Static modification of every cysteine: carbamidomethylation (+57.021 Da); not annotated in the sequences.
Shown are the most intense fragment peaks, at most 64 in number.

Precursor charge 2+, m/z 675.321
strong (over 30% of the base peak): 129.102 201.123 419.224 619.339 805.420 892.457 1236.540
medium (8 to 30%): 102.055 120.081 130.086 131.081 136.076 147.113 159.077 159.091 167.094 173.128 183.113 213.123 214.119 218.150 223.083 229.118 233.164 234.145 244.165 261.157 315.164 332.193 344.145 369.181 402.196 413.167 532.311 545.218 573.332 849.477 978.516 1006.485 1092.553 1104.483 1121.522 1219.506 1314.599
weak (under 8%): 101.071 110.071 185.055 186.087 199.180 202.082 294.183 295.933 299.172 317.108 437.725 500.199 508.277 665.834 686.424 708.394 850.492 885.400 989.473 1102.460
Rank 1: LDDNSWSISNAK
Reliability: uncertain, 60%
Lower-ranked matches: IDDNSWSISNAK [uncertain, 40%]
Neutral mass: 1348.627 Da
Peak annotations, assuming the first:
mz,ion
147.113,y1+ +K
218.150,y2+ +A
332.193,y3+ +N
419.224,y4+ +S
532.311,y5+ +I
619.339,y6+ +S
805.420,y7+ +W
892.457,y8+ +S
1121.522,y10+ +DN
1236.540,y11+ +D
229.118,b2+ +LD
344.145,b3+ +D
545.218,b5+ +NS
129.102,y1-H2O+
130.086,y1-NH3+
315.164,y3-NH3+
402.196,y4-NH3+
437.725,y8-H2O++
989.473,y9-NH3+
201.123,a2+
186.087,int(NA)
202.082,int(NS)
317.108,int(DNS)
159.091,Imm-W

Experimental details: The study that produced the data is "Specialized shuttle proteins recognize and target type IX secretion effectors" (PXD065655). The sample was sourced from Flavobacterium johnsoniae. Proteins were digested with trypsin. The instrument used was Q Exactive Plus. Processing: isotope clusters collapsed and converted to charge 1; other peaks left as measured.